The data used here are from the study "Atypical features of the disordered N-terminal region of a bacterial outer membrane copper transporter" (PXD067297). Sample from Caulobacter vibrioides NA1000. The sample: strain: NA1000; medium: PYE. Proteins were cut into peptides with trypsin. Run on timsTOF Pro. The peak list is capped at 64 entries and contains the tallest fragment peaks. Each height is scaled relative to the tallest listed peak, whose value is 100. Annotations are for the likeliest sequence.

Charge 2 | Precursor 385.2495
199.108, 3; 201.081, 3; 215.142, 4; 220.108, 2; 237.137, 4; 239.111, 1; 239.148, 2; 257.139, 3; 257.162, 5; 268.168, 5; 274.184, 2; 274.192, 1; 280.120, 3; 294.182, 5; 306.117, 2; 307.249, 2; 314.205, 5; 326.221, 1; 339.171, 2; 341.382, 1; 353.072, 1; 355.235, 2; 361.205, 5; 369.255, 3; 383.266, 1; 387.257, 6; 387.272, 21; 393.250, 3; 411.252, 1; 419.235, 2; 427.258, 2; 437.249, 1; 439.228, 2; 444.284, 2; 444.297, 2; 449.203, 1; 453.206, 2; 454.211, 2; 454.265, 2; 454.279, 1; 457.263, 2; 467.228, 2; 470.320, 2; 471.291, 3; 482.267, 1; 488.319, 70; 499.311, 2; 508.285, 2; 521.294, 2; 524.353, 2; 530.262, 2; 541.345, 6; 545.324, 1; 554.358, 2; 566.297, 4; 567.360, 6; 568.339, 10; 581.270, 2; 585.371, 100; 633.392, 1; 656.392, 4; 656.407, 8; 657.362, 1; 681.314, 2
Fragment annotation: 274.184 = y2 +VR, 387.272 = y3 +L, 488.319 = y4 +T, 585.371 = y5 +P, 656.407 = y6 +A, 257.162 = y2-NH3, 471.291 = y4-NH3, 567.360 = y5-H2O, 568.339 = y5-NH3, 199.108 = PT internal, 314.205 = TLV internal
Top hit: LAPTLVR [99%]
PTMs: none
Molecular formula: C35H64N10O9
Intensity explained: 66%
Bonds covered: 5 of 6
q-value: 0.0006
Organism: Caulobacter vibrioides
Residues whose order the peaks leave open: V6-R7